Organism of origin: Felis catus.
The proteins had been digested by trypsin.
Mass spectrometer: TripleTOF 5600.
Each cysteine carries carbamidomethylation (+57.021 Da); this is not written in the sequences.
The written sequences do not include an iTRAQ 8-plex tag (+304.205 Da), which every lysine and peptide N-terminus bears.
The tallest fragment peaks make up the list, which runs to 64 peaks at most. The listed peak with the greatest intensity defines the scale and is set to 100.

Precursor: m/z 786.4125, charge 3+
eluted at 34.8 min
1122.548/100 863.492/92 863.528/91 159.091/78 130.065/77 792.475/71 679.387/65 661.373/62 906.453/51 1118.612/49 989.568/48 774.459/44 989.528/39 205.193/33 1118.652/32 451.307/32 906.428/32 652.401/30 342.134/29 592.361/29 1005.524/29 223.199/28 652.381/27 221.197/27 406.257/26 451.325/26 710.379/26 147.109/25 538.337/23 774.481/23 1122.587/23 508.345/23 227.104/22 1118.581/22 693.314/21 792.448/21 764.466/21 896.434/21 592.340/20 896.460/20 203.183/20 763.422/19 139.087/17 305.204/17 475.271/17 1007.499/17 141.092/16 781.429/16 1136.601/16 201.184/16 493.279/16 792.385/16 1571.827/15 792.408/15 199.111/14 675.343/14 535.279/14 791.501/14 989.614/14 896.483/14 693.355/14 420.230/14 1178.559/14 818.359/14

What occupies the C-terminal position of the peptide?
Lysine [K].

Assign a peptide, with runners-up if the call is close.
#1 TSVSLAWSVPEDEGGSK [very high, 99%]

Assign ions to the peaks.
451.33 y(1) | 652.40 y(4) | 781.43 y(5) | 896.46 y(6) | 1122.55 y(8) | 406.26 b(1) | 592.36 b(3) | 679.39 b(4) | 792.48 b(5) | 863.53 b(6) | 763.42 y(5)-H2O | 1007.50 y(7)-H2O | 661.37 b(4)-H2O | 774.46 b(5)-H2O | 1118.61 b(8)-H2O | 159.09 immonium W

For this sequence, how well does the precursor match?
The expected m/z is 786.4197, making the error -9.1 ppm.

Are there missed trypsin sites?
No, none.

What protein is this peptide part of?
Titin (TTN, A0ABI8A553), residues 32190 to 32206.